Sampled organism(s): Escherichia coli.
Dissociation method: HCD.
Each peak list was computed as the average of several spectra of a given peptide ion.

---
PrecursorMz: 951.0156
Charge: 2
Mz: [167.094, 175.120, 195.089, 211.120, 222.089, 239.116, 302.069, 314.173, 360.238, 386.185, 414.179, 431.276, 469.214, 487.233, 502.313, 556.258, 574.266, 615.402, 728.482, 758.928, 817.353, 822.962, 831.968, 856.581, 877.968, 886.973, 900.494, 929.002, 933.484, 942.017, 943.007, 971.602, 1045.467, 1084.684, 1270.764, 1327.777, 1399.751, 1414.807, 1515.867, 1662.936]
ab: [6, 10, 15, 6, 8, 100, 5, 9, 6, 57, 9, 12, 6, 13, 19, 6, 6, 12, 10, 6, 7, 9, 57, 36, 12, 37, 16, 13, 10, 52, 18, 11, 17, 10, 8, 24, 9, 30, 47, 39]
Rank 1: THFTSGGELDKLLAAGRK, probability 0.99
Modified residues: none | Formula: C83H137N25O26 | Calculated monoisotopic mass: 1900.0167 Da | Matched intensity: 79% | Cleavages seen: 15 of 17
Peak labels: y3 360.238, y4 431.276, y5 502.313, y6 615.402, y7 728.482, y8 856.581, y9 971.602, y10 1084.684, y12 1270.764, y13 1327.777, y14 1414.807, y15 1515.867, y16 1662.936, y16(2+) 831.968, y17(2+) 900.494, b2 239.116, b3 386.185, b4 487.233, b5 574.266, b8 817.353, b10 1045.467, b17(2+) 877.968, y16-18(2+) 822.962, b5-18 556.258, a2 211.120, prec-18(2+) 942.017